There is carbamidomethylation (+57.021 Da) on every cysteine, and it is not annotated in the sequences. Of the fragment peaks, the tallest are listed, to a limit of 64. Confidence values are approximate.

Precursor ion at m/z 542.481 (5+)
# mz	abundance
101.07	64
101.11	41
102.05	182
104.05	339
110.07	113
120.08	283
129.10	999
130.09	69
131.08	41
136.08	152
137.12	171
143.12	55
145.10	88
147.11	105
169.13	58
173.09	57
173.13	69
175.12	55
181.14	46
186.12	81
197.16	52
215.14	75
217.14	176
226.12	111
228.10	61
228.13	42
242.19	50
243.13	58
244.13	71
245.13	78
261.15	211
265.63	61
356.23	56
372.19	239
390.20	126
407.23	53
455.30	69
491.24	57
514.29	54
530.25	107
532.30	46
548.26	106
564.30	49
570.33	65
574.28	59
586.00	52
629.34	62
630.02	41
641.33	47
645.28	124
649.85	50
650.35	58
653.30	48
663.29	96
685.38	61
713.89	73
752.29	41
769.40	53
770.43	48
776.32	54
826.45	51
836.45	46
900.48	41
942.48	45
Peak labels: 101.07 imm. Q, 101.11 imm. K, 102.05 imm. E, 104.05 imm. M, 120.08 imm. F, 129.10 y1-H2O, 130.09 y1-NH3, 131.08 y2++, 147.11 y1, 244.13 y2-NH3, 261.15 y2, 265.63 y5-H2O++, 372.19 y3-H2O, 390.20 y3, 407.23 b7++, 491.24 y4, 530.25 y5-H2O, 548.26 y5, 564.30 b14+++, 645.28 y6-H2O, 663.29 y6, 685.38 b6, 942.48 b8
Peptide call: (+43.01)-KLSVVDQEKVDKFMIELDGTENK
Confidence: 90%
Also possible: none in contention
Mods: carbamylation on the N-terminus
Calculated monoisotopic mass: 2707.3738 Da
Bond coverage: 10 of 22
Source protein: Beta-enolase (ENO3, P13929)
Organism: Homo sapiens
Order not shown by the fragments: K1-D6, K9-M14, I15-L17

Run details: The sample is from Homo sapiens. SILAC-labelled cell lysates mixed, limited proteolysis with proteinase K followed by trypsin (double digestion) or trypsin only (single digestion); bottom-up LC-MS/MS on a Q Exactive, three technical injections per biological replicate. Proteolytic enzyme: trypsin. Fragmentation was carried out by HCD.